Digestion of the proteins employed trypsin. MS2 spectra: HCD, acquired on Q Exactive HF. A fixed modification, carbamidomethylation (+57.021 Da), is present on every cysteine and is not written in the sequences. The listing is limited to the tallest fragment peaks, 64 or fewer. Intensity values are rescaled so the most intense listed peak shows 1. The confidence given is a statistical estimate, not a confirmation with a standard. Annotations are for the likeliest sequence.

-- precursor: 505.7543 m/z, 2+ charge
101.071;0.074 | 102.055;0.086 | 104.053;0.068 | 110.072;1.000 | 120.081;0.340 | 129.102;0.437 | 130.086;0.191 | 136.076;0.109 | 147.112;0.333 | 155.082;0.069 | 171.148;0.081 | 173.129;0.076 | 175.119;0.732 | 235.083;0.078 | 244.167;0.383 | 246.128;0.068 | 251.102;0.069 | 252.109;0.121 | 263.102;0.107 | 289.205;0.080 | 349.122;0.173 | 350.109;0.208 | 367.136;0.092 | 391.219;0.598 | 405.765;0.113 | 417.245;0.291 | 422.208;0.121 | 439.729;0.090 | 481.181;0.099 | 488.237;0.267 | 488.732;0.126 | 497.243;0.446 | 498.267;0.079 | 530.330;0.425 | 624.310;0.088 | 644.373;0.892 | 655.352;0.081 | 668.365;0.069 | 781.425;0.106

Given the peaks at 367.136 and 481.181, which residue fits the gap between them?
Taking the difference yields 114.045, in agreement with asparagine (N), residue mass 114.043.

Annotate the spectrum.
- y1, 175.119
- y3, 417.245
- y4, 530.330
- y5, 644.373
- y6, 781.425
- y6^2, 391.219
- b3, 367.136
- b4, 481.181
- y7-17^2, 439.729
- b3-18, 349.122
- b3-17, 350.109
- prec-17^2, 497.243
- NH internal, 252.109
- Imm-E, 102.055
- Imm-H, 110.072

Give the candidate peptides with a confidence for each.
{"DNHNLIER": "99%"}

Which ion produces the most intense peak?
The ion Imm-H gives the peak at m/z 110.072; it corresponds to the immonium ion of histidine.

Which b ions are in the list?
b3 and b4.